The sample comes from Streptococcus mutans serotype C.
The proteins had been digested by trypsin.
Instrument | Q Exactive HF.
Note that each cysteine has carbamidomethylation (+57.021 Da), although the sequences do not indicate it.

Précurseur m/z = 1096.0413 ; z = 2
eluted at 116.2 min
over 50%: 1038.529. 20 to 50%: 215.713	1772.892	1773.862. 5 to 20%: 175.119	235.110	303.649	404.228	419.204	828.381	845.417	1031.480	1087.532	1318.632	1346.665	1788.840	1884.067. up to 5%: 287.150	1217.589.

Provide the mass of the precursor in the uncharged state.
A neutral mass of 2190.068 Da follows from (m/z − 1.00728) × 2.

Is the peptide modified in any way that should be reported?
None.

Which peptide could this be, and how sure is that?
- DFRPLLMTWWPSQETQR	very high

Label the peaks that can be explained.
1038.529  y16(2+)
1772.892  y14
845.417  y7
419.204  b3
1346.665  b10
1318.632  y10
1031.480  y8
1087.532  parent-NH3(2+)
175.119  y1
404.228  y3
235.110  a2
828.381  y7-NH3
1217.589  y9

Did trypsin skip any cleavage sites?
No.